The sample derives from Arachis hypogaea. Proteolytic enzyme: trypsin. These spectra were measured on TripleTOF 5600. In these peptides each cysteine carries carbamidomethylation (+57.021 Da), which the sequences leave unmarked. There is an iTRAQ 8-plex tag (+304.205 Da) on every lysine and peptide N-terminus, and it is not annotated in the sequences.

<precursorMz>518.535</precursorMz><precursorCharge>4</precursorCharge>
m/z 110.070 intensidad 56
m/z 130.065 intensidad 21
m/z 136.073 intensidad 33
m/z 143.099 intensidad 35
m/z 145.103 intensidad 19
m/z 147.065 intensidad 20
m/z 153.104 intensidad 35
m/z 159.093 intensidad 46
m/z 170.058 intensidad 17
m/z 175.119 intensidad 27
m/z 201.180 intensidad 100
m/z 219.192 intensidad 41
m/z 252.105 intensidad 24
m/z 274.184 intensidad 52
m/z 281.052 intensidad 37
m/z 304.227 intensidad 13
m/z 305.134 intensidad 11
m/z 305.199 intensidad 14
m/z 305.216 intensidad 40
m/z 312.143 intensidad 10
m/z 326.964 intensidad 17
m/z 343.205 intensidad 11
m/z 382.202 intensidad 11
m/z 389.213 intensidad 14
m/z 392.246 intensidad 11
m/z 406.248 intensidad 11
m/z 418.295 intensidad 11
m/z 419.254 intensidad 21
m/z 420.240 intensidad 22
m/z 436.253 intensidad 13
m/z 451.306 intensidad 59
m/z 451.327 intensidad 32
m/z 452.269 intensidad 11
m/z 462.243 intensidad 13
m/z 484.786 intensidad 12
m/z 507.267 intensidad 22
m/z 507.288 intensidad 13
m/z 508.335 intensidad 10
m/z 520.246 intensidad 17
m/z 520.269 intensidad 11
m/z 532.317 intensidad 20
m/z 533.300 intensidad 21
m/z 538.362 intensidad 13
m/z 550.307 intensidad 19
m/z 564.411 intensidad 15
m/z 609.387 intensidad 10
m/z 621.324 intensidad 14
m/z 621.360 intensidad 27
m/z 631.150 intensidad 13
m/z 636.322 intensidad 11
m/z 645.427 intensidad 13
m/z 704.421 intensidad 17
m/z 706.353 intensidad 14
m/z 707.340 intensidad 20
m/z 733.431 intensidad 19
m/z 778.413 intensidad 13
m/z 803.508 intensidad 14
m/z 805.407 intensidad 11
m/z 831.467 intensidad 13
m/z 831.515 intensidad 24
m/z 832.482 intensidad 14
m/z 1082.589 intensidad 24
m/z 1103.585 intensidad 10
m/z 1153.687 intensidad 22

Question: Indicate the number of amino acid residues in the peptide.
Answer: It contains 16 residues.

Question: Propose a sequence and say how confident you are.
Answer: STGAPLHNAIVWMDVR
Estimated confidence: firm

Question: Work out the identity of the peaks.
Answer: 110.070: imm(H) | 159.093: imm(W) | 175.119: y1 | 274.184: y2 | 389.213: y3 | 392.246: b1 | 462.243: int. PLHN | 484.786: b7++ | 520.246: y4 | 550.307: b3 | 621.360: b4 | 805.407: y6 | 1082.589: b8 | 1103.585: y9